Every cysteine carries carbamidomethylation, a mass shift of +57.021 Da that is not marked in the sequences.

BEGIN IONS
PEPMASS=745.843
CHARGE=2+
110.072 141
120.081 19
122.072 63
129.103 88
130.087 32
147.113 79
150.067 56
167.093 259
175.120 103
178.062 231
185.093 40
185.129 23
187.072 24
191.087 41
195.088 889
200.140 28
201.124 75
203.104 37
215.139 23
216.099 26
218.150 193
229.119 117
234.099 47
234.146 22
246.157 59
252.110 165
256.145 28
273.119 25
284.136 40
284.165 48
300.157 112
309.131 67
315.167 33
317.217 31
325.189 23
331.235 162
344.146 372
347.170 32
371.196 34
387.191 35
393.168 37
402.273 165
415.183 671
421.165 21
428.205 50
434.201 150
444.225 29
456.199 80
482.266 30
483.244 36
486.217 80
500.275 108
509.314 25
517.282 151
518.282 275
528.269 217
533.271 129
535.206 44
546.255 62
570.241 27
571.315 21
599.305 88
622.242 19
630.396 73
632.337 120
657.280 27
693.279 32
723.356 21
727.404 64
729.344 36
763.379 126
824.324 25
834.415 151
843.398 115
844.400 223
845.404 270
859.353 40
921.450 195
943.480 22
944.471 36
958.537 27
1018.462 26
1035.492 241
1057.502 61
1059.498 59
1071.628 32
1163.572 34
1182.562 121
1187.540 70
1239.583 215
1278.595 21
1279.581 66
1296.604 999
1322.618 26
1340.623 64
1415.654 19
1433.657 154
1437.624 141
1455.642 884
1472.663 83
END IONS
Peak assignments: {"347.170": "y3 +GRD", "434.201": "y4 +S", "533.271": "y5 +V", "632.337": "y6 +V", "763.379": "y7 +M", "834.415": "y8 +A", "921.450": "y9 +S", "1035.492": "y10 +N", "1182.562": "y11 +F", "1239.583": "y12 +G", "1296.604": "y13 +G", "1433.657": "y14 +H", "195.088": "b2 +GH", "252.110": "b3 +G", "309.131": "b4 +G", "456.199": "b5 +F", "570.241": "b6 +N", "657.280": "b7 +S", "859.353": "b9 +AM", "1057.502": "b11 +VV", "273.119": "y2-NH3", "1018.462": "y10-NH3", "1278.595": "y13-H2O", "1279.581": "y13-NH3", "1415.654": "y14-H2O", "234.099": "b3-H2O", "1340.623": "b14-NH3", "167.093": "a2", "428.205": "a5", "110.072": "immonium H", "120.081": "immonium F"}
Top candidate: GHGGFNSAMVVSGRD
Reliability: 0.99
Theoretical neutral mass: 1489.6732 Da; Intensity explained: 42%; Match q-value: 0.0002; Taxon: Streptomyces rimosus

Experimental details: The sample material stems from Streptomyces rimosus subsp. rimosus. The peptides result from digestion with trypsin. The data come from Q Exactive HF. These are deconvoluted peaks, so an ion of higher charge, the precursor included, can appear at its 1+ m/z.